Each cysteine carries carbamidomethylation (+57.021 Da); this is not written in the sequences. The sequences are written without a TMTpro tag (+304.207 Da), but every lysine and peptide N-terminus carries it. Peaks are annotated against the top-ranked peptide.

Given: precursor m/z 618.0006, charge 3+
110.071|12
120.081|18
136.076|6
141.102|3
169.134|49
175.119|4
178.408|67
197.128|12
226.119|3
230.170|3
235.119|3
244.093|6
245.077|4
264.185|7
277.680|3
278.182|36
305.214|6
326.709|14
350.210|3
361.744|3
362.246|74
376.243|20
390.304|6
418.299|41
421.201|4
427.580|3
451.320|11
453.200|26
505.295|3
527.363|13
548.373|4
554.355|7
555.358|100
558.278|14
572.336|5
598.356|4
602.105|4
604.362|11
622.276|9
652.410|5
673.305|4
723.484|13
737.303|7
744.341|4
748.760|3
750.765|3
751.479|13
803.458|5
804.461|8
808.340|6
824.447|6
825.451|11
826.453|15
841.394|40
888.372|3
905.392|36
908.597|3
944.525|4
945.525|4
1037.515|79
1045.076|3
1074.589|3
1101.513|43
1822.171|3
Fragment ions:
m/z 555.36: b(2)
m/z 1037.52: y(9)-CH4SO
m/z 169.13: internal PV-CO
m/z 1101.51: y(9)
m/z 418.30: b(1)
m/z 841.39: y(7)-CH4SO
m/z 278.18: b(2)^2
m/z 905.39: y(7)
m/z 453.20: y(7)^2
m/z 376.24: b(4)^2
m/z 326.71: b(3)^2
m/z 558.28: y(4)-CH4SO
m/z 723.48: a(4)
m/z 527.36: a(2)
m/z 751.48: b(4)
m/z 197.13: internal PV
m/z 110.07: imm. H
m/z 622.28: y(4)
m/z 737.30: y(5)
m/z 390.30: a(1)
m/z 808.34: y(6)
m/z 305.21: whole tag
m/z 652.41: b(3)
m/z 744.34: y(6)-CH4SO
m/z 175.12: y(1)
m/z 421.20: y(7)-CH4SO^2
m/z 673.31: y(5)-CH4SO
m/z 235.12: internal HP
m/z 888.37: y(7)-NH3
Possible sequences:
  LHPVPVPADWM(+15.99)NR: very high
Formula: C78[13C]7H131N21[15N]2O21S
Precursor error: +0.7 ppm
Matched intensity: 66%
Cleavages seen: 9 of 12
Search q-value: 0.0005
Protein's organism: Homo sapiens
Precursor neutral mass: 1850.980 Da
Order taken from the database: P5-V6, W10-N12

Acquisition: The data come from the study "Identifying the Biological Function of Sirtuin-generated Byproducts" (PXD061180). organism=Homo sapiens. Conditions of this sample: strain: HCT116; material: cell lysate; extract: soluble fraction after 48-58 °C heat gradient; multiplexed treatments: water control, O-acetyl-ADP-ribose, ADP-ribose, nicotinamide, NAD, AMP (1 mM each). Peptides were produced with trypsin as the protease. Instrument used: Orbitrap Fusion Lumos. Fragmentation used: HCD.